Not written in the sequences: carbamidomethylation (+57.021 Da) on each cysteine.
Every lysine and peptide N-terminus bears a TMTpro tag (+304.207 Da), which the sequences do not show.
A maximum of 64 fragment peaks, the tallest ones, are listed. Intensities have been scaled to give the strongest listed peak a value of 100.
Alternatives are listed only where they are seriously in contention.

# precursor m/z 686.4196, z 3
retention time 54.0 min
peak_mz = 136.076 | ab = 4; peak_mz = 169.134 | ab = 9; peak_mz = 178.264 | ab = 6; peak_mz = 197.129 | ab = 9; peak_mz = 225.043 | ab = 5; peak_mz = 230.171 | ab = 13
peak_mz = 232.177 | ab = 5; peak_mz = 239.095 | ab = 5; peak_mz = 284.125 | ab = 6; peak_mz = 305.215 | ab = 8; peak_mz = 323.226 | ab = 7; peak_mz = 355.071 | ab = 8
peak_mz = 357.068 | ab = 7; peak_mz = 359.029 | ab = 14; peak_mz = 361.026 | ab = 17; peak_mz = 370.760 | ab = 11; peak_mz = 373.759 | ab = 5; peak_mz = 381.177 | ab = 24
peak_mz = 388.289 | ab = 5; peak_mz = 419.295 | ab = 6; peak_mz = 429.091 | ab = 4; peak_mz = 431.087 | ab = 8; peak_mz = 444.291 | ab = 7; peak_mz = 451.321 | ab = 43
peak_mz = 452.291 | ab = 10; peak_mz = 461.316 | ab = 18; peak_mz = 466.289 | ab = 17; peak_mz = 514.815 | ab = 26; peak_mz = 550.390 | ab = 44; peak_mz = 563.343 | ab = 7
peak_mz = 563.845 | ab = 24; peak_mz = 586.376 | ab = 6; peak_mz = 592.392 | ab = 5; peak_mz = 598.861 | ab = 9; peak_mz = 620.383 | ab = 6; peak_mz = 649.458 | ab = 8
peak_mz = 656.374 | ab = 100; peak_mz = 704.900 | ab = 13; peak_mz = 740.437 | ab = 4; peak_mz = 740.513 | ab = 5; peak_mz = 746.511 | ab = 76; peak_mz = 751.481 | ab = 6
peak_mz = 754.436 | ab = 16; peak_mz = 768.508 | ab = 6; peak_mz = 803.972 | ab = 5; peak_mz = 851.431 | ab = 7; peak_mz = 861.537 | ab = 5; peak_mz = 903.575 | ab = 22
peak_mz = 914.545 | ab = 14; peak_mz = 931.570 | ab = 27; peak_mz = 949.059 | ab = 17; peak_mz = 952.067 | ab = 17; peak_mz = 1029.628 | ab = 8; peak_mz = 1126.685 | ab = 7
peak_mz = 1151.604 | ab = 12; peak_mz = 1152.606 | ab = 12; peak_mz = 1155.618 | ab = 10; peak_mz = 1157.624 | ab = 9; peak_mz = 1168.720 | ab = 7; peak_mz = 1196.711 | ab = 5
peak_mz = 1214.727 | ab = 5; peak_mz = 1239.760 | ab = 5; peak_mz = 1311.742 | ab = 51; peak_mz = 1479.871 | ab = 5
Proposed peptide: RPPLYPPADPVVK (near certain, 99%)
Molecular formula: C85[13C]14H159N19[15N]4O23 | Theoretical neutral mass: 2056.2330 Da | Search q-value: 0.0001 | From protein: Obscurin (Obscn, A2AAJ9) | Location: 508-520 | Organism: Mus musculus | Precursor neutral mass: 2056.237 Da | Residues whose order the peaks leave open: P2-L4
Marked peaks: immonium Y 136.076; internal-PV-28 169.134; internal-PV 197.129; internal-PAD 284.125; whole tag 305.215; y4^2 373.759; internal-PPAD 381.177; y1 451.321; b1 461.316; b5^2 466.289; b6^2 514.815; y2 550.390; b7^2 563.343; y8^2 563.845; b8^2 598.861; y3 649.458; b9^2 656.374; b10^2 704.900; a4 740.513; y4 746.511; b4-17 751.481; b11^2 754.436; b4 768.508; b12^2 803.972; y5 861.537; a5 903.575; b5-17 914.545; b5 931.570; y7 1029.628; y8 1126.685; a8 1168.720; b8 1196.711; b9 1311.742

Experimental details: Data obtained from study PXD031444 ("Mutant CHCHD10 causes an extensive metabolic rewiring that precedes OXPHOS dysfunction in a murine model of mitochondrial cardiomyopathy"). Sample source (organism): Mus musculus. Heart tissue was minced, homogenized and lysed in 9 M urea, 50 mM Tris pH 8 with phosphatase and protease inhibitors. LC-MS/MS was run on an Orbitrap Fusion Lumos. Conditions of this sample: material: heart. Enzyme: trypsin. Instrument = Orbitrap Fusion Lumos; fragmentation = HCD.